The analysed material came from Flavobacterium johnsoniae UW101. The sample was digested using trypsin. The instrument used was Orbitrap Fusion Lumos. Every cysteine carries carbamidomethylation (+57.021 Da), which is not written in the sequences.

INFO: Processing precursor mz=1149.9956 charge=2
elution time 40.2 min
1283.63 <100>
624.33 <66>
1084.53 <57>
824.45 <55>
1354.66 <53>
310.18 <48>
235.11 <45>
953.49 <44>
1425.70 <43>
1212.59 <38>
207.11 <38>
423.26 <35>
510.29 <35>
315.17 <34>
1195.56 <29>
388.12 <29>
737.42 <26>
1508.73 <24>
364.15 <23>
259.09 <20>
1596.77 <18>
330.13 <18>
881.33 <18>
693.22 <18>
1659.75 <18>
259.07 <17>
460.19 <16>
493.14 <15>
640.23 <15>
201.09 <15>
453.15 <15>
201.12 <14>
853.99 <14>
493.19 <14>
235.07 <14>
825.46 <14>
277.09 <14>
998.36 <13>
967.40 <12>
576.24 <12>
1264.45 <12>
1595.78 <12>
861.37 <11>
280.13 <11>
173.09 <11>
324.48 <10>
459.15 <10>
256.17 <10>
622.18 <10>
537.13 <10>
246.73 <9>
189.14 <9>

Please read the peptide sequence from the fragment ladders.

The precursor, m/z 1149.9956 with charge state 2+, has neutral mass 2297.977 Da.

With water plus a proton (19.018) as the starting point, the y ladder from the C-terminus reads:
y2 310.18: +291.16 = a gap (could be K + Y, in either order)
y3 423.26: +113.08 = L/I
y4 510.29: +87.03 = S
y5 624.33: +114.04 = N
y6 737.42: +113.09 = L/I
y7 824.45: +87.03 = S
y8 953.49: +129.04 = E
y9 1084.53: +131.04 = M
y10 1212.59: +128.06 = Q
y11 1283.63: +71.04 = A
y12 1354.66: +71.03 = A
y13 1425.70: +71.04 = A
Step from the last y ion to MH+: 873.28 = a gap of unknown composition

b series (read from the N-terminus; start 1.007, a proton):
b2 235.11: +234.10 = a gap (could be A + Y, or F + S, or H + P, in either order)
b3 364.15: +129.04 = E
b4 493.19: +129.04 = E
b5 640.23: +147.04 = M(+15.99)

The complement of y 1425.70 lies 234.06 from b 640.23: a gap (could be M(+15.99) + S, in either order)

From these steps alone: [gap 234.10]EEM[Oxidation][gap 234.06]AAAQMESLNSL[gap 291.16]. I and L are not distinguished.

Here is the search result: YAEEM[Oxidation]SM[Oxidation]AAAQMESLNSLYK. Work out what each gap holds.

- YA: calculated 234.100, observed 234.10
- SM[Oxidation]: calculated 234.067, observed 234.06
- YK: calculated 291.158, observed 291.16
Its calculated mass is 2297.985 Da, and the precursor gives 2297.977.

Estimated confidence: very strong
Fragment ions: {"1283.63": "y11", "624.33": "y5", "1084.53": "y9", "824.45": "y7", "1354.66": "y12", "310.18": "y2", "235.11": "b2", "953.49": "y8", "1425.70": "y13", "1212.59": "y10", "207.11": "a2", "423.26": "y3", "510.29": "y4", "315.17": "SLN internal", "1195.56": "y10-NH3", "737.42": "y6", "1508.73": "y14-CH4SO", "364.15": "b3", "259.09": "EE internal", "1596.77": "y15-CH4SO M+1", "330.13": "AEE internal", "881.33": "b8-CH4SO", "259.07": "EM[Oxidation]-H2O internal", "460.19": "AQME internal", "640.23": "b5", "201.09": "AE internal", "453.15": "M[Oxidation]SM[Oxidation]A internal", "201.12": "SL internal", "493.19": "b4", "235.07": "M[Oxidation]S internal", "277.09": "EM[Oxidation] internal", "998.36": "b9-H2O", "1595.78": "y15-CH4SO", "173.09": "AE-CO internal"}